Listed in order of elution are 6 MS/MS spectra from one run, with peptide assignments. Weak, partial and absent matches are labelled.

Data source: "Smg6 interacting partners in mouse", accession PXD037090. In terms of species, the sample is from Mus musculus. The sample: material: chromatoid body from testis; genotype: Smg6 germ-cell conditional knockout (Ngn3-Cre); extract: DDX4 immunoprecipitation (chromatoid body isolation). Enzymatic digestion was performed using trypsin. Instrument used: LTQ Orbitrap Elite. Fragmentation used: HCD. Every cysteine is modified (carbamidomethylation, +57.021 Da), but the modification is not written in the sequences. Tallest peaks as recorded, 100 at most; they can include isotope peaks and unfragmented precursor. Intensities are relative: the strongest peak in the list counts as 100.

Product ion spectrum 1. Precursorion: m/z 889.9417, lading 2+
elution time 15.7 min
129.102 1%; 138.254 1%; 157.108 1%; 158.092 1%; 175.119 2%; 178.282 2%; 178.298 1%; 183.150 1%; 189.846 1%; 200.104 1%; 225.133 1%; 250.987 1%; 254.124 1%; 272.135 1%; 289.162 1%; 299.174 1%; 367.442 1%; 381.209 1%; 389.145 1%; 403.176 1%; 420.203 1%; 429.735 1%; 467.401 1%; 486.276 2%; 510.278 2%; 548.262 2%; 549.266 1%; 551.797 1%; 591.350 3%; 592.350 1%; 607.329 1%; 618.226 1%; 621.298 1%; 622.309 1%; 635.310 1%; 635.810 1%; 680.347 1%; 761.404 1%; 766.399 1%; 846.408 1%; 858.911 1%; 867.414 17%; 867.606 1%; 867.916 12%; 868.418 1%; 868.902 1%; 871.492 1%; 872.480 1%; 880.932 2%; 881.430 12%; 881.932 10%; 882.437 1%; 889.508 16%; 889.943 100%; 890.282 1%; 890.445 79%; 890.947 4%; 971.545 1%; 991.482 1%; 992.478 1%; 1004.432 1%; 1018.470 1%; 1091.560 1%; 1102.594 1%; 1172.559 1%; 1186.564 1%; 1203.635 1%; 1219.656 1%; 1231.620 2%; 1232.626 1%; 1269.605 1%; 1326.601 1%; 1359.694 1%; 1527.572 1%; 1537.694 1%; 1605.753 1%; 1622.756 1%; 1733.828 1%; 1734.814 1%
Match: R[Dimethyl]GGPGGPPGPLMEQMGGR
Confidence in the match: speculative
Neutral mass: 1777.869 Da
Annotated peaks: 175.119 = y1, 289.162 = y3, 420.203 = y4, 548.262 = y5, 1018.470 = y9, 1172.559 = y11, 1269.605 = y12, 635.310 = y12++, 510.278 = b6, 607.329 = b7, 761.404 = b9, 381.209 = b9++, 429.735 = b10++, 971.545 = b11, 486.276 = b11++, 1102.594 = b12, 551.797 = b12++, 1231.620 = b13, 1359.694 = b14, 680.347 = b14++, 157.108 = y1-H2O, 158.092 = y1-NH3, 272.135 = y3-NH3, 403.176 = y4-NH3, 225.133 = b2-NH3, 1203.635 = a13, 880.932 = precursor-H2O++, 881.430 = precursor-NH3++, 889.943 = precursor++, 549.266 = y5 isotope, 635.810 = y12++ isotope, 881.932 = precursor-NH3++ isotope, 882.437 = precursor-NH3++ 2nd isotope, 890.445 = precursor++ isotope, 890.947 = precursor++ 2nd isotope, 1232.626 = b13 isotope

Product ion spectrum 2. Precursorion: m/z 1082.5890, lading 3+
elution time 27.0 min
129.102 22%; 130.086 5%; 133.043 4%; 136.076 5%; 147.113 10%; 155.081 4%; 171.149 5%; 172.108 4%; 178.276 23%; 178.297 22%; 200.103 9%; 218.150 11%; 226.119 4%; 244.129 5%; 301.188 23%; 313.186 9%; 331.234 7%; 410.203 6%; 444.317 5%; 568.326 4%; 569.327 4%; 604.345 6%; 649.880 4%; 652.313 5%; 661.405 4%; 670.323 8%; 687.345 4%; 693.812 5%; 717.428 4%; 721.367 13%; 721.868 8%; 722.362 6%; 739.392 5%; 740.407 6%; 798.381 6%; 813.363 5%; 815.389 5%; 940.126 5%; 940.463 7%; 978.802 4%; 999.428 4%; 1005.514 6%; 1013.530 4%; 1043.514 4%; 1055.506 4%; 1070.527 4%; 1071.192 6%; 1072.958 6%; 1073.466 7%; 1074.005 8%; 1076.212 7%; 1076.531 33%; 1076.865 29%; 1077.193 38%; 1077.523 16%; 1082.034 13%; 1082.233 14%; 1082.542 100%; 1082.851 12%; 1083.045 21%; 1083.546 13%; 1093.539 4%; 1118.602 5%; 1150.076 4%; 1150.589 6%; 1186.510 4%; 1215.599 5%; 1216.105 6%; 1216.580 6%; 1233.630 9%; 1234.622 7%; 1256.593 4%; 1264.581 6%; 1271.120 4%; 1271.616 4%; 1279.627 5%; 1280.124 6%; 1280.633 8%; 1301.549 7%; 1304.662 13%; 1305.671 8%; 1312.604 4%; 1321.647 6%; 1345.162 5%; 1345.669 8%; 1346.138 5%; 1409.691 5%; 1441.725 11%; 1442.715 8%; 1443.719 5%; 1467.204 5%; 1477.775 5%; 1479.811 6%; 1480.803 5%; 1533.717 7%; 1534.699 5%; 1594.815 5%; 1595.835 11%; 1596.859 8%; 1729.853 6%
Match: VVTQDKDINIVQFYTPFGEHLGTLKVPGK via the M+2 peak
Confidence in the match: speculative
Neutral mass: 3244.745 Da (M+2 peak)
Annotated peaks: 147.113 = y1, 301.188 = y3, 1479.811 = y14, 740.407 = y14++, 1013.530 = b9, 129.102 = y1-H2O, 130.086 = y1-NH3, 604.345 = b11-H2O++, 171.149 = a2, 136.076 = immonium Y, 1480.803 = y14 isotope

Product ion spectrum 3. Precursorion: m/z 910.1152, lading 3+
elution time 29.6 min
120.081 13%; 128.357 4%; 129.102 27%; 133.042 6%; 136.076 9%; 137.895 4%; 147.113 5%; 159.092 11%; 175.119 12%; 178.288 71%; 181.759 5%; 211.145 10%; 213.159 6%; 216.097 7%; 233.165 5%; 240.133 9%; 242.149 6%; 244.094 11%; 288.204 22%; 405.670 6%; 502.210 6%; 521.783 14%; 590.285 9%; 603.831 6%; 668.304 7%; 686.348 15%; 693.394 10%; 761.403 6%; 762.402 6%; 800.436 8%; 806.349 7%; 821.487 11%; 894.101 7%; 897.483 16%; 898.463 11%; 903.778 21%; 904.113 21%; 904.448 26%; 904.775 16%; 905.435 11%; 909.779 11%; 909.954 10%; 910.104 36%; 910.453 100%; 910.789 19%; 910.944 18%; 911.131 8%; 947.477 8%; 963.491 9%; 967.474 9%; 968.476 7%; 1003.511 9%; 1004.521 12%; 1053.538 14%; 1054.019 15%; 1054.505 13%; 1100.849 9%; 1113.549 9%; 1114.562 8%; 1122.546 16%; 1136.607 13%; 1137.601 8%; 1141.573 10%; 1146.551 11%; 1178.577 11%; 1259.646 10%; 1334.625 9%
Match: ENLQHWSYFEKEWEKYLELR via the M+1 peak
Confidence in the match: good
Modifications: none | Elemental formula: C128H179N31O36 | Cleavages seen: 6 of 19 | Source protein: ADP-ribosylhydrolase ARH1 (Adprh, P54923) | Location: 220-239 | Neutral mass: 2727.324 Da (M+1 peak)
Annotated peaks: 175.119 = y1, 288.204 = y2, 693.394 = y5, 821.487 = y6, 1136.607 = y8, 244.094 = b2, 1113.549 = y16-NH3++, 216.097 = a2, 903.778 = precursor-H2O+++, 909.779 = precursor+++, 120.081 = immonium F, 136.076 = immonium Y, 159.092 = immonium W, 904.113 = precursor-H2O+++ isotope, 904.448 = precursor-H2O+++ 2nd isotope, 904.775 = precursor-H2O+++ 3rd isotope, 1137.601 = y8 isotope

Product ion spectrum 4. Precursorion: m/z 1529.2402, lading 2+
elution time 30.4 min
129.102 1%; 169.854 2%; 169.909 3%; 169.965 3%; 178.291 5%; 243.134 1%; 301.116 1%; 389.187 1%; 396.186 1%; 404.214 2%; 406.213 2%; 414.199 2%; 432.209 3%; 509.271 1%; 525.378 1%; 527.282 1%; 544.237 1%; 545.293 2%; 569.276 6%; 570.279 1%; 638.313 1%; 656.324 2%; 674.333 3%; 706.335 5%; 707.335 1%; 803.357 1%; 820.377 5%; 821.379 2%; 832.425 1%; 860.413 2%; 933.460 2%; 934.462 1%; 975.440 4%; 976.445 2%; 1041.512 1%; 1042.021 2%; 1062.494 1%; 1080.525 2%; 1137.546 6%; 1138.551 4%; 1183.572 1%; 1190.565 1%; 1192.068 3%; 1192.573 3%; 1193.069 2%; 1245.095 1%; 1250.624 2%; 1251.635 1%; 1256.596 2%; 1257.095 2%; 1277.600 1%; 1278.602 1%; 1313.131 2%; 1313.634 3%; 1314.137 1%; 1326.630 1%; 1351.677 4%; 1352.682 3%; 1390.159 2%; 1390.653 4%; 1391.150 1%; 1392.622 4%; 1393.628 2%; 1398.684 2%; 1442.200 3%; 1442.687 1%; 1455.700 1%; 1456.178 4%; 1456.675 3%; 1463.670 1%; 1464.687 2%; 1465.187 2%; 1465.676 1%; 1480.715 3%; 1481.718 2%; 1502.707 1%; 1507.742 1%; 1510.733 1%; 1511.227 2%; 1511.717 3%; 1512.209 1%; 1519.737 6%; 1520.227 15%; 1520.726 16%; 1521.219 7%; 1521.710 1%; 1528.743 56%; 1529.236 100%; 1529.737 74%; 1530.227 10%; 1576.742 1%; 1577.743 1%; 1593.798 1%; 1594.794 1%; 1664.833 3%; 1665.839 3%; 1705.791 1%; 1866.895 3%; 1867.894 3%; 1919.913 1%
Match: SSSGLLEWDSKSDALETLGFLNHYQMK via the M+1 peak
Confidence in the match: firm
Modifications: none | Elemental formula: C135H206N34O45S | Cleavages seen: 21 of 26 | Source protein: Heterogeneous nuclear ribonucleoprotein L (Hnrnpl, Q8R081) | Location: 539-565 | Neutral mass: 3056.466 Da (M+1 peak)
Annotated peaks: 406.213 = y3, 569.276 = y4, 706.335 = y5, 820.377 = y6, 933.460 = y7, 1080.525 = y8, 1137.546 = y9, 1250.624 = y10, 1351.677 = y11, 1480.715 = y12, 1593.798 = y13, 1664.833 = y14, 1866.895 = y16, 1041.512 = y18++, 1192.068 = y20++, 1256.596 = y21++, 1313.131 = y22++, 432.209 = b5, 545.293 = b6, 674.333 = b7, 860.413 = b8, 975.440 = b9, 1190.565 = b11, 1277.600 = b12, 1392.622 = b13, 1463.670 = b14, 1576.742 = b15, 1705.791 = b16, 1919.913 = b18, 1062.494 = b20++, 1390.159 = b25++, 1455.700 = b26++, 129.102 = y1-H2O, 389.187 = y3-NH3, 803.357 = y6-NH3, 1183.572 = y20-NH3++, 301.116 = b4-H2O, 414.199 = b5-H2O, 527.282 = b6-H2O, 656.324 = b7-H2O, 404.214 = a5, 1519.737 = precursor-H2O++, 1520.227 = precursor-NH3++, 243.134 = int(LE), 544.237 = int(LEWD), 570.279 = y4 isotope, 707.335 = y5 isotope, 821.379 = y6 isotope, 934.462 = y7 isotope, 976.445 = b9 isotope, 1042.021 = y18++ isotope, 1138.551 = y9 isotope, 1192.573 = y20++ isotope, 1193.069 = y20++ 2nd isotope, 1251.635 = y10 isotope, 1257.095 = y21++ isotope, 1278.602 = b12 isotope, 1313.634 = y22++ isotope, 1314.137 = y22++ 2nd isotope, 1352.682 = y11 isotope, 1390.653 = b25++ isotope, 1391.150 = b25++ 2nd isotope, 1393.628 = b13 isotope, 1481.718 = y12 isotope, 1520.726 = precursor-NH3++ isotope, 1521.219 = precursor-NH3++ 2nd isotope, 1521.710 = precursor-NH3++ 3rd isotope, 1577.743 = b15 isotope, 1594.794 = y13 isotope, 1665.839 = y14 isotope, 1867.894 = y16 isotope

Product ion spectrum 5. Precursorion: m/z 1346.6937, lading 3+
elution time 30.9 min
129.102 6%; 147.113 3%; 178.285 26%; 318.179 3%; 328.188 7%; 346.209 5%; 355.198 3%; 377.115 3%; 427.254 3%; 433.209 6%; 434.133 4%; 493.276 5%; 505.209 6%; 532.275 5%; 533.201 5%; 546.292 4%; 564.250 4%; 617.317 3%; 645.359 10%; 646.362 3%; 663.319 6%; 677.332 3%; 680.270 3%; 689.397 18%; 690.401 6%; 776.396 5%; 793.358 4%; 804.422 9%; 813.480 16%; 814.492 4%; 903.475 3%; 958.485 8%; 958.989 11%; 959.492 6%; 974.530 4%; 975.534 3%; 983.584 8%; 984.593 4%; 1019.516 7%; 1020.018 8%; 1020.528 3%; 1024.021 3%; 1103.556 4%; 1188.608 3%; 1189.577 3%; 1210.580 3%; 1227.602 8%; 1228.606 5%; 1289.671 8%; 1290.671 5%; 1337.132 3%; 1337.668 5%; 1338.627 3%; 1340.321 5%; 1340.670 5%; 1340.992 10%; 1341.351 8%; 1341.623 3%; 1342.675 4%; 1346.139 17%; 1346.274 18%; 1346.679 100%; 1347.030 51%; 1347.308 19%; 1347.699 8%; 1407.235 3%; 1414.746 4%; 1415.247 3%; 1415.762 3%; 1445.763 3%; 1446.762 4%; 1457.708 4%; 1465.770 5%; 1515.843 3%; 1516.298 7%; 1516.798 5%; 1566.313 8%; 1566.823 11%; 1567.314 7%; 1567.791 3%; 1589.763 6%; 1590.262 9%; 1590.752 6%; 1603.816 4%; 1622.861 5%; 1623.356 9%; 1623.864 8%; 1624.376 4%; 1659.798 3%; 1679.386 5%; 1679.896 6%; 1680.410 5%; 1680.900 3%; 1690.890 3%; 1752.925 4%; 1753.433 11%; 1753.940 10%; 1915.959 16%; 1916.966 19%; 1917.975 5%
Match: CSEGVFLLTTTPRPVIVEPLEQLDDEDGLPEKLAQK via the M+1 peak
Confidence in the match: tentative
Other candidates: CSEGVFLLTTTPR[Deamidated]PVIVEPLEQLDDEDGLPEKLAQK - speculative; CSEGVFLLTTTPRPVIVEPLEQ[Deamidated]LDDEDGLPEKLAQK - speculative
Neutral mass: 4037.059 Da (M+1 peak)
Annotated peaks (best match): 147.113 = y1, 346.209 = y3, 813.480 = y7, 983.584 = y9, 1342.675 = y12, 1457.708 = y13, 1019.516 = y18++, 1414.746 = y25++, 1566.313 = y28++, 1622.861 = y29++, 1679.386 = y30++, 1752.925 = y31++, 377.115 = b3, 434.133 = b4, 533.201 = b5, 680.270 = b6, 793.358 = b7, 129.102 = y1-H2O, 663.319 = y12-NH3++, 1603.816 = b29-H2O++, 505.209 = a5, 355.198 = int(PEK), 433.209 = int(EGVF), 984.593 = y9 isotope, 1020.018 = y18++ isotope, 1020.528 = y18++ 2nd isotope, 1415.247 = y25++ isotope, 1566.823 = y28++ isotope, 1567.314 = y28++ 2nd isotope, 1623.356 = y29++ isotope, 1623.864 = y29++ 2nd isotope, 1624.376 = y29++ 3rd isotope, 1679.896 = y30++ isotope, 1680.410 = y30++ 2nd isotope, 1680.900 = y30++ 3rd isotope, 1753.433 = y31++ isotope, 1753.940 = y31++ 2nd isotope

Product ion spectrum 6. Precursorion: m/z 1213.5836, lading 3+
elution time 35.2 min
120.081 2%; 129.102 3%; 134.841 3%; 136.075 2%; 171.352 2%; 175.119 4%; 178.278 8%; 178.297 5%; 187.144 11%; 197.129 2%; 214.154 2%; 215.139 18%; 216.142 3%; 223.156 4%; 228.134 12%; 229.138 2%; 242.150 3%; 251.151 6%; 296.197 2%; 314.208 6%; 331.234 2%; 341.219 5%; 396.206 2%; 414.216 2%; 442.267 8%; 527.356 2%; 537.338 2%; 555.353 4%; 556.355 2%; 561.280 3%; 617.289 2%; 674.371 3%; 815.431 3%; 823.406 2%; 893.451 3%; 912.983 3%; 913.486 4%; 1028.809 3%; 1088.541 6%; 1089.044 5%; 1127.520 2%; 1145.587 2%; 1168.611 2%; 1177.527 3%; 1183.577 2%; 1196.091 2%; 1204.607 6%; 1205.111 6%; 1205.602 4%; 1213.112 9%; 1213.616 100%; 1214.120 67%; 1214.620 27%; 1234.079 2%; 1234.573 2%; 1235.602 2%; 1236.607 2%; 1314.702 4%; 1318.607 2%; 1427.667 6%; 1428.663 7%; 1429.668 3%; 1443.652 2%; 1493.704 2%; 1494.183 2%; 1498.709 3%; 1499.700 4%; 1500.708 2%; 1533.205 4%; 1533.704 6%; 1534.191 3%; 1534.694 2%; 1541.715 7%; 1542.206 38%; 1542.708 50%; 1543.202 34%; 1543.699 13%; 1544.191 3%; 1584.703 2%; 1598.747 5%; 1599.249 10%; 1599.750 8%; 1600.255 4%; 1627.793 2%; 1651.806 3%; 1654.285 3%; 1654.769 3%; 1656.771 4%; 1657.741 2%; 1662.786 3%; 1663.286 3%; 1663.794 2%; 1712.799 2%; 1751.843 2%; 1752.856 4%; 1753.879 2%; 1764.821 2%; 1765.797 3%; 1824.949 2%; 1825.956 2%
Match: TLVQLPTSSMLLYYFDHEAPFGPEEMKYSSR via the M+2 peak
Confidence in the match: good
Modifications: none | Elemental formula: C166H246N38O50S2 | Cleavages seen: 8 of 30 | Source protein: Tubulin-specific chaperone cofactor E-like protein (Tbcel, Q8C5W3) | Location: 374-404 | Neutral mass: 3637.729 Da (M+2 peak)
Annotated peaks: 175.119 = y1, 1427.667 = y12, 1498.709 = y13, 1764.821 = y15, 1541.715 = y26++, 215.139 = b2, 314.208 = b3, 442.267 = b4, 555.353 = b5, 1533.205 = y26-NH3++, 197.129 = b2-H2O, 296.197 = b3-H2O, 537.338 = b5-H2O, 187.144 = a2, 527.356 = a5, 341.219 = int(LVQ), 120.081 = immonium F, 136.075 = immonium Y, 216.142 = b2 isotope, 556.355 = b5 isotope, 1428.663 = y12 isotope, 1429.668 = y12 2nd isotope, 1499.700 = y13 isotope, 1500.708 = y13 2nd isotope, 1533.704 = y26-NH3++ isotope, 1542.206 = y26++ isotope, 1542.708 = y26++ 2nd isotope, 1543.202 = y26++ 3rd isotope